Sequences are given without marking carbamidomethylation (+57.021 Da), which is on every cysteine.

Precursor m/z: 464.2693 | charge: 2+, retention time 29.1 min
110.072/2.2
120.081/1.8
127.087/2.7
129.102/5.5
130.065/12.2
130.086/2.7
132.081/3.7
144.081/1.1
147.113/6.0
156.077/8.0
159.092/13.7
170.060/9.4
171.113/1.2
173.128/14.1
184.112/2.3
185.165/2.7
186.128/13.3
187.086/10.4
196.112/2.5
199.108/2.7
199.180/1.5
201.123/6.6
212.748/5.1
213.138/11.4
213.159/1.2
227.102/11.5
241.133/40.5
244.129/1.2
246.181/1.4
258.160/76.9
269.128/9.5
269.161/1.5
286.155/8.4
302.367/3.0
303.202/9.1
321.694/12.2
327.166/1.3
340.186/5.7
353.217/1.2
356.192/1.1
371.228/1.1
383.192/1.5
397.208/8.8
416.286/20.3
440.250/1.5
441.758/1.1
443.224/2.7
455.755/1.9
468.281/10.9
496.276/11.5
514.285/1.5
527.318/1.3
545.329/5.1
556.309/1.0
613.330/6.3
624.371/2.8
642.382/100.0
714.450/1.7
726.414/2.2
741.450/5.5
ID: WVPELGVK
Probability: 99%
Chemical formula: C45H70N10O11 | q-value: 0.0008 | Observed mass: 926.524 Da | Stretches of unproven order: none
Peak identities: y1-H2O 129.102, y1-NH3 130.086, y1 147.113, immonium W 159.092, internal-LG 171.113, internal-PE-CO 199.108, internal-PE 227.102, y2 246.181, a2 258.160, b2 286.155, y3 303.202, y6^2 321.694, internal-PEL 340.186, y7^2 371.228, internal-PELG 397.208, y4 416.286, parent-NH3^2 455.755, internal-PELGV 496.276, y5-H2O 527.318, y5 545.329, y6-H2O 624.371, y6 642.382, y7 741.450

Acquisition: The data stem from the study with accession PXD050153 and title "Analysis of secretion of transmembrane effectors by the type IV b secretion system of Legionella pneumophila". The origin of the sample is Legionella pneumophila. Protein cleavage by trypsin. Fragment spectra were generated by HCD and measured on Q Exactive.